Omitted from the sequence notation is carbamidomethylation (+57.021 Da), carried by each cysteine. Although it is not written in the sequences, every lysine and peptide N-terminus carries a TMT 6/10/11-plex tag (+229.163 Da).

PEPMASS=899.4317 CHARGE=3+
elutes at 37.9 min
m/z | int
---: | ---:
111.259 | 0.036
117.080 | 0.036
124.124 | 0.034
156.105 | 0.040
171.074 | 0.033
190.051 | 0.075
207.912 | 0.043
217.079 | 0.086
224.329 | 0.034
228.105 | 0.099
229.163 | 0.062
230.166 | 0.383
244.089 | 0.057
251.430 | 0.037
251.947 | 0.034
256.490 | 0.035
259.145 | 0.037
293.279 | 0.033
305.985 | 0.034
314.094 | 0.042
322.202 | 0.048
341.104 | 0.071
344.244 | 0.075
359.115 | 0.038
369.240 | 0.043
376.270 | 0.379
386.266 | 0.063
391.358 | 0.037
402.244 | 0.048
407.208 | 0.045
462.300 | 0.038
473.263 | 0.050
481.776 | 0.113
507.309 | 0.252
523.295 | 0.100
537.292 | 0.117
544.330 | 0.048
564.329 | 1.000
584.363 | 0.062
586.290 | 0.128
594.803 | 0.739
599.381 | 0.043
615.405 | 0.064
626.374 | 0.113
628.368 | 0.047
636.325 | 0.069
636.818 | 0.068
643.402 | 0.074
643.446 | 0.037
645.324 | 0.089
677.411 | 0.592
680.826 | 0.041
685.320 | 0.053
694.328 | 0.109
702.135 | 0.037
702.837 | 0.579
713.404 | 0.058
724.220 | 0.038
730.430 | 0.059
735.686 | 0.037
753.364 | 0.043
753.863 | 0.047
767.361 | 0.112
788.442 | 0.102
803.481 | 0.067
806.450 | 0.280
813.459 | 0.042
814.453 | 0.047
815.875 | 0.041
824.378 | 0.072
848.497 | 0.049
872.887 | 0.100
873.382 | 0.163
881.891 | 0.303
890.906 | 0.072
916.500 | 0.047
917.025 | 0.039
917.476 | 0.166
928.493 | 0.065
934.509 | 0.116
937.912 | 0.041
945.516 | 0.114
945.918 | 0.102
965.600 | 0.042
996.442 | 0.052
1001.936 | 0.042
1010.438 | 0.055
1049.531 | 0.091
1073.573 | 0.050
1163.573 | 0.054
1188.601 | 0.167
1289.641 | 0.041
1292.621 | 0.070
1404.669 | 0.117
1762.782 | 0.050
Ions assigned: y3 = 564.329; b9(2+) = 594.803; y4 = 677.411; b11(2+) = 702.837; intact tag = 230.166; y1 = 376.270; b14(2+) = 881.891; y5 = 806.450; y2 = 507.309; b9 = 1188.601; y6-NH3 = 917.476; b14-NH3(2+) = 873.382; b9-NH3(2+) = 586.290; b8(2+) = 537.292; b11 = 1404.669; y6 = 934.509; b7 = 945.516; b4-NH3 = 626.374; b12(2+) = 767.361; b11-NH3(2+) = 694.328; y5-H2O = 788.442; b15(2+) = 945.918; b14-H2O(2+) = 872.887; y7 = 1049.531; b10(2+) = 645.324; internal-DT = 217.079; b4 = 643.402; b13(2+) = 824.378; internal-DEN-H2O = 341.104; y9 = 1292.621; b10-H2O(2+) = 636.325; b10-NH3(2+) = 636.818; b7-NH3 = 928.493; a4 = 615.405; b1 = 386.266; b5 = 730.430; b5-NH3 = 713.404; internal-QD = 244.089; b16(2+) = 1010.438; y8 = 1163.573; b8 = 1073.573; b7(2+) = 473.263; b14 = 1762.782; b4(2+) = 322.202; b3 = 544.330; b6-NH3 = 814.453; y6-H2O = 916.500; b16-NH3(2+) = 1001.936; b6-H2O = 813.459; b10 = 1289.641; b13-NH3(2+) = 815.875; internal-DEN = 359.115
Best hit: RASVSTNQDTDENDQELGMK, very strong, 99%
Formula: C103[13C]8H184N30[15N]2O43S | Backbone bonds with an ion: 17 of 19 | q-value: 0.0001 | Order taken from the database: A2-S3, T6-N7

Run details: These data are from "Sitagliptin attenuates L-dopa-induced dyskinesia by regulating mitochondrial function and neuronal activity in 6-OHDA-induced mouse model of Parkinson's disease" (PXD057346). Biological source: Mus musculus. Sample conditions: run type: fraction series; material: striatum; mixed conditions: vehicle + L-dopa and sitagliptin + L-dopa; fraction: fraction 01. Cleaved with trypsin. Spectra were recorded on Orbitrap Exploris 240 using HCD fragmentation.